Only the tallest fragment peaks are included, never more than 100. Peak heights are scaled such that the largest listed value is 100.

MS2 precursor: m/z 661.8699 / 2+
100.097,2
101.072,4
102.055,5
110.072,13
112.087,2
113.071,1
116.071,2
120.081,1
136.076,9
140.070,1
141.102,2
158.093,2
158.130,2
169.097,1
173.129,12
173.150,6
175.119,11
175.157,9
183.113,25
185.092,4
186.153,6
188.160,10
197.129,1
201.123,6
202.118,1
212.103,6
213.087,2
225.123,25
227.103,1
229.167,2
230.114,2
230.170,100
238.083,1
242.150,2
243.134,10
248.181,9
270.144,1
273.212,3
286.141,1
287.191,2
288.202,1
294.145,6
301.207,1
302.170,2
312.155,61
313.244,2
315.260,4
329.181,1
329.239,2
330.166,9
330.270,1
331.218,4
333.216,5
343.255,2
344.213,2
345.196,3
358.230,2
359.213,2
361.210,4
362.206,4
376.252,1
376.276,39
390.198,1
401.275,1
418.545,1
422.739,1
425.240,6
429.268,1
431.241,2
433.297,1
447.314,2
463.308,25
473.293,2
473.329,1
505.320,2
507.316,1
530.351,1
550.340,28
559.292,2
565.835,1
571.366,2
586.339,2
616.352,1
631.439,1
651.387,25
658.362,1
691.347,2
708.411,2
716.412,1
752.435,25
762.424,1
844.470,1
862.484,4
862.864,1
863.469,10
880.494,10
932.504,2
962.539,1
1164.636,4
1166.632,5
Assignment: [+42.0106]-SISIQTTSSK[+229.1629]
ID confidence: 99%
Alternatives: none found
Mods: acetylation on the N-terminus and a TMT 6/10/11-plex tag on K10
Precursor mass error: -3.0 ppm
Protein match: Keratin 94 (krt94, Q05AL9)
Protein positions: 2-11
Neutral mass: 1321.725 Da
Residues the ladder does not order: S1-I2
Ion assignments: 376.276 -> y(1) +K[+229.1629], 463.308 -> y(2) +S, 550.340 -> y(3) +S, 651.387 -> y(4) +T, 752.435 -> y(5) +T, 880.494 -> y(6) +Q, 243.134 -> b(2) +[+42.0106]-SI, 330.166 -> b(3) +S, 862.484 -> y(6)-H2O, 863.469 -> y(6)-NH3, 225.123 -> b(2)-H2O, 312.155 -> b(3)-H2O, 425.240 -> b(4)-H2O, 102.055 -> a(1), 302.170 -> a(3), 173.129 -> int(IS-CO), 183.113 -> int(IS-H2O), 201.123 -> int(IS), 202.118 -> int(QT-CO), 212.103 -> int(QT-H2O), 230.114 -> int(QT), 242.150 -> int(IQ), 329.181 -> int(SIQ), 101.072 -> imm. Q, 230.170 -> tag ion

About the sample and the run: Species: Danio rerio. The sample: material: testis; time: 21 days exposure. The digest was prepared with trypsin. Acquisition was done on Q Exactive.